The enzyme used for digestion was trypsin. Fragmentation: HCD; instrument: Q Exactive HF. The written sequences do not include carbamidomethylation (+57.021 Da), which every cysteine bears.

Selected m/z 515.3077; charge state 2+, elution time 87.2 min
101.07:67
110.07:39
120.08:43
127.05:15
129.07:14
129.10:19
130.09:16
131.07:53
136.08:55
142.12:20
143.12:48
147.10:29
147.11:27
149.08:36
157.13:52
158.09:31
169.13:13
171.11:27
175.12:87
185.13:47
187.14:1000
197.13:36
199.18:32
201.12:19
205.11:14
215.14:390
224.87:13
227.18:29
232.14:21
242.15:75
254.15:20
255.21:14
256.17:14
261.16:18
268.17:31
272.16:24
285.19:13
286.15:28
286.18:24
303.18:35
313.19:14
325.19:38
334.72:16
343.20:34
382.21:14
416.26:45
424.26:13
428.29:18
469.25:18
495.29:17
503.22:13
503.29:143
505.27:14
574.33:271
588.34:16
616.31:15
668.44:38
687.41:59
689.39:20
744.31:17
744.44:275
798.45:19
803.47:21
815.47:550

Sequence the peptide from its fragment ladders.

Converting the precursor at m/z 515.3077 (2+) to neutral mass gives 1028.601 Da.

The y ladder begins at 19.018 (water plus a proton) and is read from the C-terminus:
y1 175.12: +156.10 = R
y2 232.14: +57.02 = G
y3 303.18: +71.04 = A
y4 416.26: +113.08 = L/I
y5 503.29: +87.03 = S
y6 574.33: +71.04 = A
y7 687.41: +113.08 = L/I
y8 744.44: +57.03 = G
y9 815.47: +71.03 = A
What remains between the final y ion and the whole peptide (MH+)? 214.14 = possibly L/I + T (order not shown)

Series: b; read from: N-terminus; start: a proton (1.007):
b2 215.14: +214.13 = possibly L/I + T (order not shown)
b3 286.18: +71.04 = A
b4 343.20: +57.02 = G

Partial sequence: [214.13]AGLASLAGR. L = Leu or Ile.

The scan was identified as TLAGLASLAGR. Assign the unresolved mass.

214.13 Da is TL, whose residues add up to 214.132.
The peptide's calculated mass is 1028.598 Da.

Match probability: 99%
Fragment assignments:
m/z 101.07: int AG-CO
m/z 129.07: int AG
m/z 143.12: int GL-CO
m/z 157.13: int LA-CO
m/z 158.09: y1-NH3+
m/z 171.11: int GL
m/z 175.12: y1+
m/z 185.13: int LA
m/z 187.14: a2+
m/z 197.13: b2-H2O+
m/z 201.12: int SL
m/z 215.14: b2+
m/z 232.14: y2+
m/z 242.15: int LAG
m/z 254.15: int LAS-H2O
m/z 268.17: b3-H2O+
m/z 272.16: int LAS
m/z 286.15: y3-NH3+
m/z 286.18: b3+
m/z 303.18: y3+
m/z 313.19: int AGLA
m/z 325.19: b4-H2O+
m/z 343.20: b4+
m/z 416.26: y4+
m/z 503.29: y5+
m/z 574.33: y6+
m/z 687.41: y7+
m/z 744.44: y8+
m/z 798.45: y9-NH3+
m/z 815.47: y9+